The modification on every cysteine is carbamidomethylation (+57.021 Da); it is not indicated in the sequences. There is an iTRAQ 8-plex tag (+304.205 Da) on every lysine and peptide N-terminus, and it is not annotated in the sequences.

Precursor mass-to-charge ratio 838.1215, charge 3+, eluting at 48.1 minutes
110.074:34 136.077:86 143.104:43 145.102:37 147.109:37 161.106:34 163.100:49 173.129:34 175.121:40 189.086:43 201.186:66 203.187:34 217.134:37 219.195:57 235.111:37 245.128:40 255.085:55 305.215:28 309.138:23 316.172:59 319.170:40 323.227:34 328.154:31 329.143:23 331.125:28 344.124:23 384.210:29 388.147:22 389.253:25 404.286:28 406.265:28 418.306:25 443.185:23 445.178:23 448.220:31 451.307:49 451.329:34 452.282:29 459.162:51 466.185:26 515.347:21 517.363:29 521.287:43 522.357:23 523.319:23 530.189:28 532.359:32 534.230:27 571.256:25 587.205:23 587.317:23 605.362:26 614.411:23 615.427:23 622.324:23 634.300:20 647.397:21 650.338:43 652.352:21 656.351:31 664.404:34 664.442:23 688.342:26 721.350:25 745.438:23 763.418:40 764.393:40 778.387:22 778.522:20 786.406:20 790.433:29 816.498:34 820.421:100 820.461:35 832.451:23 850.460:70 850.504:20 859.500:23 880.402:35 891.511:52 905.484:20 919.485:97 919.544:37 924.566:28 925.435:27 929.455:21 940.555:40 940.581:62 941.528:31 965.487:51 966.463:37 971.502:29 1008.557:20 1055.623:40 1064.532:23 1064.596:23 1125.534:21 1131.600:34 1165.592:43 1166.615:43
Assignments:
175.121: y_1
389.253: y_3
850.460: y_8
965.487: y_9
1165.592: y_11
406.265: b_1
521.287: b_2
650.338: b_3
763.418: b_4
820.421: b_5
919.485: b_6
622.324: a_3
891.511: a_6
832.451: precursor-NH3 3+
305.215: tag ion
Potential peptides:
- TDELGVPFAITVDSTSSVTIR	confident
Modifications: only the fixed ones | Molecular formula: C103[13C]7H182N27[15N]O38 | Precursor mass error: +2.1 ppm | Intensity explained: 21% | Bonds covered: 11 of 20 | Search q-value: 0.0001 | Protein: Anticodon-binding domain-containing protein (Ahy_A04g017085, A0A445D9X3) | Location: 197-217 | Residues whose order the peaks leave open: P7-I10, T11-V12, S14-V18, T19-I20

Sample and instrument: Source organism: Arachis hypogaea. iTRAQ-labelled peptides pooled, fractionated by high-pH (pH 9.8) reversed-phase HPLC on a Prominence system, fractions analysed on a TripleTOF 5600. Experimental condition: run type: fraction series; material: shell; extract: high-pH reversed-phase peptide fraction; itraq channels: mixed treatment conditions. The peptides come from proteins digested with trypsin. Instrument: TripleTOF 5600.